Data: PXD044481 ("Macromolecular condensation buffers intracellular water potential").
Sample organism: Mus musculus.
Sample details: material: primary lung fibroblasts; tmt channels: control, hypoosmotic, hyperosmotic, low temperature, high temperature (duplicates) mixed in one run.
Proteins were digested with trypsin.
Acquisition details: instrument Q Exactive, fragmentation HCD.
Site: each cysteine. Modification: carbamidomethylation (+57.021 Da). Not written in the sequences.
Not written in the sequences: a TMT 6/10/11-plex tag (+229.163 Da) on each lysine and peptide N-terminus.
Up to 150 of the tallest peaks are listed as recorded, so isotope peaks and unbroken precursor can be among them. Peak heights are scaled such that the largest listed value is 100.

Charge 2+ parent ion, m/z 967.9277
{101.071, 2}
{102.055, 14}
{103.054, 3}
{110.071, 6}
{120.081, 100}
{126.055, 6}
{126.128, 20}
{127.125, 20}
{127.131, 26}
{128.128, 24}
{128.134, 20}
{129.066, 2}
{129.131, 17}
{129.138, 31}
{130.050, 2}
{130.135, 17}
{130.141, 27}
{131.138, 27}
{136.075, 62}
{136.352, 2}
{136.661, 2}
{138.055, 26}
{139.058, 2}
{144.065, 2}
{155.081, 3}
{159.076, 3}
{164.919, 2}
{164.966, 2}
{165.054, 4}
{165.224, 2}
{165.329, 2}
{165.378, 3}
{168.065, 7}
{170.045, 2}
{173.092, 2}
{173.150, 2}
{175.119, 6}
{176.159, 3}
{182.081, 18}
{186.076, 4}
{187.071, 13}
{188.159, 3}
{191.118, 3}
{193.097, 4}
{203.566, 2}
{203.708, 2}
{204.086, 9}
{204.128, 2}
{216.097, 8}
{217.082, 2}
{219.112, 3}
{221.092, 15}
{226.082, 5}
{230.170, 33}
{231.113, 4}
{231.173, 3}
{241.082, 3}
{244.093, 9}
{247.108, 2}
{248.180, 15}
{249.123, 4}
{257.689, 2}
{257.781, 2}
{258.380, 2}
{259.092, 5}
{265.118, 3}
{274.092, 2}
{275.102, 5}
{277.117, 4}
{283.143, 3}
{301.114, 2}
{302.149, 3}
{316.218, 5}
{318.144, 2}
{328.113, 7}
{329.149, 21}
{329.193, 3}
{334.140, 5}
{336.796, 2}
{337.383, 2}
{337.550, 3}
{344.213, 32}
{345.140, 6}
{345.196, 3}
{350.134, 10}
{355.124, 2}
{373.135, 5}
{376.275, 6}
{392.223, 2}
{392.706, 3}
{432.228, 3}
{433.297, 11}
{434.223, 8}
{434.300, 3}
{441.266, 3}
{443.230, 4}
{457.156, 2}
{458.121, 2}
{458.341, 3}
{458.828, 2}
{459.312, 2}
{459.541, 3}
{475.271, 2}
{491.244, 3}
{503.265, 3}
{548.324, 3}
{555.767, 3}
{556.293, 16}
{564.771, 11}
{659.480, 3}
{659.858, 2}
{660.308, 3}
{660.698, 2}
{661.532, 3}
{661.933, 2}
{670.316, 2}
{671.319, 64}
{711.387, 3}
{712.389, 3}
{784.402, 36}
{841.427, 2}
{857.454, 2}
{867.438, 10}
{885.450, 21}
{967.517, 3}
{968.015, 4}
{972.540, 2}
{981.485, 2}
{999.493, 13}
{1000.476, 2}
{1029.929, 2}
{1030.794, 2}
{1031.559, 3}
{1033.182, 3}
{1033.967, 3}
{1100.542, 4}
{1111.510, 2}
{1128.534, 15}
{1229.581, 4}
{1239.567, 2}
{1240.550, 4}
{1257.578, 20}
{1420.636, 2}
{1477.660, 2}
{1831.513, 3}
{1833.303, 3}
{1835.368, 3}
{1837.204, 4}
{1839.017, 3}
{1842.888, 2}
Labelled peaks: 102.06 = Imm-E, 120.08 = Imm-F, 126.13 = reporter ion, 127.13 = reporter ion, 127.13 = reporter ion, 128.13 = reporter ion, 128.13 = reporter ion, 129.13 = reporter ion, 129.14 = reporter ion, 130.14 = reporter ion, 130.14 = reporter ion, 131.14 = reporter ion, 136.08 = Imm-Y, 159.08 = int. GE-28, 182.08 = y(1), 187.07 = int. GE, 193.10 = int. YG-28, 216.10 = int. TN, 221.09 = int. YG, 226.08 = int. NE-18, 230.17 = cleaved tag, 231.17 = cleaved tag iso1, 241.08 = int. EE-18, 244.09 = int. NE, 249.12 = int. EF-28, 259.09 = int. EE, 277.12 = int. EF, 316.22 = a(1), 328.11 = int. PDD, 329.15 = y(2), 334.14 = int. GEF, 344.21 = b(1), 345.14 = int. TNE, 350.13 = int. EYG, 355.12 = int. NEE-18, 373.14 = int. NEE, 441.27 = b(2), 556.29 = b(3), 671.32 = b(4), 784.40 = b(5), 857.45 = a(6), 867.44 = b(6)-18, 885.45 = b(6), 981.49 = b(7)-18, 999.49 = b(7), 1100.54 = a(8), 1111.51 = b(8)-17, 1128.53 = b(8), 1229.58 = a(9), 1239.57 = b(9)-18, 1240.55 = b(9)-17, 1257.58 = b(9), 1420.64 = b(10), 1477.66 = b(11)
Plausible peptides:
* NPDDITNEEYGEFY, probability 99%
Modified residues: only the fixed ones
Molecular formula: C83[13C]4H120N17[15N]O32
Monoisotopic mass: 1933.8421 Da
Precursor error: -0.6 ppm
Matched intensity: 72%
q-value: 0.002
Protein's organism: Mus musculus
Measured neutral mass: 1933.841 Da
Residues the ladder does not order: none